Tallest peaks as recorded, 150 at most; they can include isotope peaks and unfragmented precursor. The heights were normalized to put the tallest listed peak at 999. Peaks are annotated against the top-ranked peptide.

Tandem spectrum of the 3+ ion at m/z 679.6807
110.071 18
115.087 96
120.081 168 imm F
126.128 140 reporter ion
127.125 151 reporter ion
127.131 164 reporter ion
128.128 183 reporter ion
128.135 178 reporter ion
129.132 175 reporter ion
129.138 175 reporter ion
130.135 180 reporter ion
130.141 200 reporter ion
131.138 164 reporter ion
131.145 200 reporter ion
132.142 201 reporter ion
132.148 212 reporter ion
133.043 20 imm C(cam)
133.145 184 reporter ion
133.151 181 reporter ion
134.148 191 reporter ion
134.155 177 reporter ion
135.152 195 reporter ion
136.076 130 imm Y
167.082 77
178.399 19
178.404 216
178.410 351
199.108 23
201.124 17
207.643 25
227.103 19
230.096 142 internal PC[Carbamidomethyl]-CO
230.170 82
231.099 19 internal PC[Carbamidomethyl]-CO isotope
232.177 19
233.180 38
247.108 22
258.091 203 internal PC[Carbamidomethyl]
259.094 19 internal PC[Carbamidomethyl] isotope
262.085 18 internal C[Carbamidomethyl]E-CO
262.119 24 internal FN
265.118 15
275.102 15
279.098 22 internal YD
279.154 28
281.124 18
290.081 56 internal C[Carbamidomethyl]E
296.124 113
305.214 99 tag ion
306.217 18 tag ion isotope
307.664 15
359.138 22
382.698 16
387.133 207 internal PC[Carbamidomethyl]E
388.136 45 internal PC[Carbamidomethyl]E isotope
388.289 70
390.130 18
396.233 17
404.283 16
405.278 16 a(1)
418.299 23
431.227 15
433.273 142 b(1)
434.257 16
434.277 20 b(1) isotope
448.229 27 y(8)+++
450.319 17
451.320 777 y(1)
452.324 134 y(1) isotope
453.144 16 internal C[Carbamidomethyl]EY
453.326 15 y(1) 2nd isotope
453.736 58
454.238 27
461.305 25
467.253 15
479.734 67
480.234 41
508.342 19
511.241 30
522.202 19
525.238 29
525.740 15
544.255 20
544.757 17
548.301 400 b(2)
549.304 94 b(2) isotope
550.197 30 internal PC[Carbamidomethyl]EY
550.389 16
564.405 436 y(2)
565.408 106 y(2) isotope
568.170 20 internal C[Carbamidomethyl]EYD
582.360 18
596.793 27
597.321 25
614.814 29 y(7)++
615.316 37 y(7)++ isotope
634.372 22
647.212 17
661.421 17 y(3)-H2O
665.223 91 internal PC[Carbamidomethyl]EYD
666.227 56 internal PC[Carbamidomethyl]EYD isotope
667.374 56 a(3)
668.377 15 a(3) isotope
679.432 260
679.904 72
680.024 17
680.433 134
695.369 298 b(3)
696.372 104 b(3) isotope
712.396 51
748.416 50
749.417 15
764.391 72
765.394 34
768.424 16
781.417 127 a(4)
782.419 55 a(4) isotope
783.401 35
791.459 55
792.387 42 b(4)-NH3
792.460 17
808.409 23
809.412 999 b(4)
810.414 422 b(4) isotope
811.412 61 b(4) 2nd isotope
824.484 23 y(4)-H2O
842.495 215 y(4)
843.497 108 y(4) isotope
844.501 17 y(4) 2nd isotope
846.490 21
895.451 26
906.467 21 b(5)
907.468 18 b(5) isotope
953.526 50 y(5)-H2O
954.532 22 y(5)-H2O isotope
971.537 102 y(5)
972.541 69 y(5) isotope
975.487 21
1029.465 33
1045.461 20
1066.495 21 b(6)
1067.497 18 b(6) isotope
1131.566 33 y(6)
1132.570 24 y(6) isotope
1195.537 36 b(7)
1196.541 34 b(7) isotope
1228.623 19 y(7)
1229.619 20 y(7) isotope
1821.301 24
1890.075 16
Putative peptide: [TMTpro]-QDFNPC[Carbamidomethyl]EYDLK[TMTpro] (confidence 0.99)
Molecular formula: C78[13C]14H139N17[15N]4O28S | Monoisotopic mass: 2036.0170 Da | Precursor mass error: +1.6 ppm | Explained intensity: 77% | Cleavages seen: 9 of 10 | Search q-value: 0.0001 | Precursor neutral mass: 2036.020 Da

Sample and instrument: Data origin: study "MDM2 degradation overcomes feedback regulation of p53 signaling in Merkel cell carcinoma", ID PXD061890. Origin (species): Homo sapiens. Digest: trypsin. The instrument in this experiment was Orbitrap Fusion Lumos; ions were fragmented by HCD.